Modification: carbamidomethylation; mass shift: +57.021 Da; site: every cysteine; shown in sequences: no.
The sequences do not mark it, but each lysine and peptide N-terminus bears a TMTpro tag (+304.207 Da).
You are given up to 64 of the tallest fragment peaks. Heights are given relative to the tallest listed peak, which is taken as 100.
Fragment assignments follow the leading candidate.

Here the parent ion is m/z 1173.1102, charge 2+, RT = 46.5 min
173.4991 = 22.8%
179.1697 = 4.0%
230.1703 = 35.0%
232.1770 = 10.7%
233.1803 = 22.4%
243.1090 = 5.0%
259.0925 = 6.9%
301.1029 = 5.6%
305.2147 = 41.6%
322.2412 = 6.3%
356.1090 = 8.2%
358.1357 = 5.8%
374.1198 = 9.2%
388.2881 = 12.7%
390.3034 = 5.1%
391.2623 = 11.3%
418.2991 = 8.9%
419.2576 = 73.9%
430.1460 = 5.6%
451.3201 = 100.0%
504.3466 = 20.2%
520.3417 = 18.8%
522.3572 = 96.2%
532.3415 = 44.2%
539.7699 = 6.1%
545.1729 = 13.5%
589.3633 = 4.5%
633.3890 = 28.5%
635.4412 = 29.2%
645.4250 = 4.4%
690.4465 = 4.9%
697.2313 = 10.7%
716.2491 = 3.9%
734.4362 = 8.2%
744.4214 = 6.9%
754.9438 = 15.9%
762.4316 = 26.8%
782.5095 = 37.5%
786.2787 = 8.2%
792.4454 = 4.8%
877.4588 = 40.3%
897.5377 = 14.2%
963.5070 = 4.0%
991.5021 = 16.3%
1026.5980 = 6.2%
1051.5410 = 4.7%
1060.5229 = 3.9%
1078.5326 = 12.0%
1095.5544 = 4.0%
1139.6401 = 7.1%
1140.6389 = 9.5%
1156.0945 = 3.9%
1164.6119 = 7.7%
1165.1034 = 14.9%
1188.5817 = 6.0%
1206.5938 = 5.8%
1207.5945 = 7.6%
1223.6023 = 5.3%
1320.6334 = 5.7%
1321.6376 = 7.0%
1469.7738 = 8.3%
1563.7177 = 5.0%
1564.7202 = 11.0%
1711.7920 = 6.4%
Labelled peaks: 451.3201 (y1 +K), 522.3572 (y2 +A), 635.4412 (y3 +I), 782.5095 (y4 +F), 897.5377 (y5 +D), 1139.6401 (y7 +NQ), 419.2576 (b1 +N), 532.3415 (b2 +L), 633.3890 (b3 +T), 762.4316 (b4 +E), 877.4588 (b5 +D), 991.5021 (b6 +N), 1078.5326 (b7 +S), 1206.5938 (b8 +Q), 1320.6334 (b9 +N), 1563.7177 (b11 +QD), 744.4214 (b4-H2O), 1060.5229 (b7-H2O), 1188.5817 (b8-H2O), 391.2623 (a1), 504.3466 (a2), 734.4362 (a4), 963.5070 (a6), 1164.6119 (precursor-NH3++), 243.1090 (int. QN), 358.1357 (int. NQD), 305.2147 (whole tag), 1140.6389 (y7 isotope), 1165.1034 (precursor-NH3++ isotope), 1207.5945 (b8 isotope), 1321.6376 (b9 isotope)
Leading candidate: NLTEDNSQNQDFIAK - secure
Error: -4.2 ppm; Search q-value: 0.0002; Precursor neutral mass: 2344.206 Da

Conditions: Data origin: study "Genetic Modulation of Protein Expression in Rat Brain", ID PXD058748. Sample species: Rattus norvegicus. Conditions of this sample: material: whole brain. Digested with trypsin. The spectra come from Orbitrap Fusion, and fragmentation was by HCD.